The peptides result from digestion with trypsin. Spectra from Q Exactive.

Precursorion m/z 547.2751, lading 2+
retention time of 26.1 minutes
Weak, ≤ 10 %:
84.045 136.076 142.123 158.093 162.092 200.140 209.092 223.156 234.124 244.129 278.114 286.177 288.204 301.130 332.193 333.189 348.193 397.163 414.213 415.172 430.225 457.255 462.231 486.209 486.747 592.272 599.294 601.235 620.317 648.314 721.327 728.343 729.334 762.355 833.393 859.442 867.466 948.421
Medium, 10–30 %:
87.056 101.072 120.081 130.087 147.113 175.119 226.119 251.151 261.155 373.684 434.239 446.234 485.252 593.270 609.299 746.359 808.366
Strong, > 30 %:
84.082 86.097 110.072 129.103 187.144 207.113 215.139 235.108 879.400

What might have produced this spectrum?
SFLHYNANK (confident, 99%)

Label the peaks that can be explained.
84.082 Imm-K-NH3 | 86.097 Imm-L/I | 87.056 Imm-N | 110.072 Imm-H | 120.081 Imm-F | 129.103 y1-H2O | 130.087 y1-NH3 | 136.076 Imm-Y | 147.113 y1 | 207.113 a2 | 223.156 int LH-CO | 234.124 b4-H2O^2 | 235.108 b2 | 244.129 y2-NH3 | 251.151 int LH | 261.155 y2 | 278.114 int YN | 301.130 int HY | 332.193 y3 | 348.193 b3 | 373.684 y6^2 | 414.213 int LHY | 415.172 int HYN | 430.225 y7^2 | 446.234 y4 | 457.255 a4 | 485.252 b4 | 486.209 int HYNA | 592.272 y5-NH3 | 609.299 y5 | 620.317 a5 | 648.314 b5 | 729.334 y6-NH3 | 746.359 y6 | 762.355 b6 | 833.393 b7 | 859.442 y7

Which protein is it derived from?
Ribonucleoside-diphosphate reductase subunit beta (Pden_4378, A1BA98), residues 263 to 271.